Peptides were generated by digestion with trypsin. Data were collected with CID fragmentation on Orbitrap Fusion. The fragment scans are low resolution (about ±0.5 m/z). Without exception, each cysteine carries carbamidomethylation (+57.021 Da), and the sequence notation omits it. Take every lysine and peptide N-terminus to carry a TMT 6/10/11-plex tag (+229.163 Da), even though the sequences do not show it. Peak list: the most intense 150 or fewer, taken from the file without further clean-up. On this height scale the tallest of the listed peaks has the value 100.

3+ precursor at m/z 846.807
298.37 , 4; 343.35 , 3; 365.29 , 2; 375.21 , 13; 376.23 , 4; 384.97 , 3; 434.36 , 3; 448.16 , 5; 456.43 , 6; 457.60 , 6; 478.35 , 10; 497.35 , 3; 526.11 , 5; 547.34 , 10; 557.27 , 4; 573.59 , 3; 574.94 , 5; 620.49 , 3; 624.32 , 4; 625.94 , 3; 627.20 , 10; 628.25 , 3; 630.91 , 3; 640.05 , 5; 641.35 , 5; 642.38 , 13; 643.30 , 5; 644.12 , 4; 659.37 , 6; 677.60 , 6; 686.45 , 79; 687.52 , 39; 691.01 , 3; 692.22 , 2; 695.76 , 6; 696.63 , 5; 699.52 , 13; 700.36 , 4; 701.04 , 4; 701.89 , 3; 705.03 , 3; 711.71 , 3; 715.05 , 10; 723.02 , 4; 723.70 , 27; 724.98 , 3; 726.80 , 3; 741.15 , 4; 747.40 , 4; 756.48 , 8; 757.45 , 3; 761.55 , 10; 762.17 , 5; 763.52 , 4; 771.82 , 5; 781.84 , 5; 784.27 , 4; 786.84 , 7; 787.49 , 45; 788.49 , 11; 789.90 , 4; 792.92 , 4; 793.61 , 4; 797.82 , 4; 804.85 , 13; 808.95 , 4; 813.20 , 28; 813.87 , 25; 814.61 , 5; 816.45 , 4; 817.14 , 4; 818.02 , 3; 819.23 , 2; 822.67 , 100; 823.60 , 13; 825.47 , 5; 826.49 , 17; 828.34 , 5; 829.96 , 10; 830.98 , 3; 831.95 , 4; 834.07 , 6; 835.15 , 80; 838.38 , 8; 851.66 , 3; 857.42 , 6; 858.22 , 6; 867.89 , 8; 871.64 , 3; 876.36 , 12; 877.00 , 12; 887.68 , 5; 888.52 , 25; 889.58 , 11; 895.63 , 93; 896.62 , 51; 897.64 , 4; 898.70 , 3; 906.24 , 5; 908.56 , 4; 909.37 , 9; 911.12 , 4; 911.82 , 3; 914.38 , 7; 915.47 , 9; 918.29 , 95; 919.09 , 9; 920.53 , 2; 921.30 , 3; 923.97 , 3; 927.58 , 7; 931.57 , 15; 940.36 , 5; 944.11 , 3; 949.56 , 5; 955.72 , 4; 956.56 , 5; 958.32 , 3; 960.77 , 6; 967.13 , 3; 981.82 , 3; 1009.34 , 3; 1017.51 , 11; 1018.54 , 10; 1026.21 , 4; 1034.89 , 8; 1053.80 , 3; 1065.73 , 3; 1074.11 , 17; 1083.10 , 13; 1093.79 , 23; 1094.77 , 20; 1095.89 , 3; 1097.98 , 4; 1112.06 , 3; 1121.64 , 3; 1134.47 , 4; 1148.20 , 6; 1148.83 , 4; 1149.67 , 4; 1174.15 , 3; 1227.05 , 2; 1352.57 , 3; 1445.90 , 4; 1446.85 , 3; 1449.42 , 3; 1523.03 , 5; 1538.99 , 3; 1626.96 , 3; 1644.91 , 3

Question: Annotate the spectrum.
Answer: y3 (375.21) | y6 (686.45) | y7 (787.49) | y8 (888.52) | y9 (1017.51) | y13++ (723.70) | y15++ (822.67) | y17++ (920.53) | b1 (343.35) | b2 (456.43) | b4 (642.38) | b5 (699.52) | b7 (895.63) | b9 (1093.79) | b13++ (761.55) | b15++ (876.36) | b19++ (1083.10) | b16-H2O++ (918.29) | y3 iso1 (376.23) | b4 iso1 (643.30) | y6 iso1 (687.52) | b5 iso1 (700.36) | y7 iso1 (788.49) | y8 iso1 (889.58) | b7 iso1 (896.62) | b9 iso1 (1094.77)

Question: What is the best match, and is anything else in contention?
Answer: LISVGPVPTPSLMETTPTIEAR 0.99

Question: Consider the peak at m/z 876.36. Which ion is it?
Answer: The annotation at m/z 876.36 is b15++, which stands for the first 15 residues (LISVGPVPTPSLMET), charge 2+.

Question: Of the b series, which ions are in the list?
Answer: b1, b2, b4, b5, b7, b9, b13, b15 and b19.

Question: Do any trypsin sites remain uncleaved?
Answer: Missed cleavages: none.